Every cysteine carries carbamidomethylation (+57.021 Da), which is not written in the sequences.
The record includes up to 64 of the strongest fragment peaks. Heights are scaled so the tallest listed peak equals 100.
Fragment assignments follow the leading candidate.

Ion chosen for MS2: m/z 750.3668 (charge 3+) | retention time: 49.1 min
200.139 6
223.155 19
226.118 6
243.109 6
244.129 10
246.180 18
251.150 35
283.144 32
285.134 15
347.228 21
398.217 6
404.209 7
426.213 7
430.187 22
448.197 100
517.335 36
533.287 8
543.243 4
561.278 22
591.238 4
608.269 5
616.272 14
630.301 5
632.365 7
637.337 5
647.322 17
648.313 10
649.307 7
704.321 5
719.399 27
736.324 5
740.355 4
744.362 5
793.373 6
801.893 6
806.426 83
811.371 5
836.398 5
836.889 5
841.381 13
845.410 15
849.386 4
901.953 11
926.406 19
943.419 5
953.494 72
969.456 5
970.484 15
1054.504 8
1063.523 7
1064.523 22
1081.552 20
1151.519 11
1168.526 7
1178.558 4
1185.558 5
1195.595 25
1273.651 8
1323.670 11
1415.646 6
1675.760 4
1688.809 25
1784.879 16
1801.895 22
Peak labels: 448.197 = b3, 806.426 = y8, 953.494 = y9, 517.335 = y5, 251.150 = HL internal, 283.144 = a2, 719.399 = y7, 1688.809 = y15, 1195.595 = y11, 1801.895 = y16, 430.187 = b3-H2O, 561.278 = b4, 1064.523 = y10-NH3, 347.228 = y3, 1081.552 = y10, 223.155 = HL-CO internal, 926.406 = b7, 246.180 = y2, 1784.879 = y16-NH3, 285.134 = FH internal, 1151.519 = b9-NH3, 244.129 = DK internal, 648.313 = b5, 1054.504 = b8, 533.287 = a4, 1168.526 = b9, 632.365 = y6, 243.109 = NQ internal, 793.373 = b6-H2O, 398.217 = FHL internal, 744.362 = precursor-H2O+++, 630.301 = b5-H2O, 811.371 = b6, 943.419 = b16-NH3++, 836.398 = y15-NH3++, 1178.558 = y11-NH3
Proposed peptide: YFHLSYDKNQFSSDGLTVK [firm]
Formula: C103H149N25O32; Calculated mass: 2248.0800 Da; From protein: alpha-glucosidase (SMACR_08406, A0A8S8ZKS2); Position in protein: 526-544

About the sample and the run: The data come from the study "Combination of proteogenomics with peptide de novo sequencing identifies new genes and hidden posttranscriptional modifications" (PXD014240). Sample origin: Sordaria macrospora. Sample details: strain: R19027 (wild type); genotype: wild type; genome: PRJNA391581; material: mycelium; time: 7 days; medium: BMM liquid medium; method: trypsin digestion, pH 8. Proteins were proteolysed with trypsin.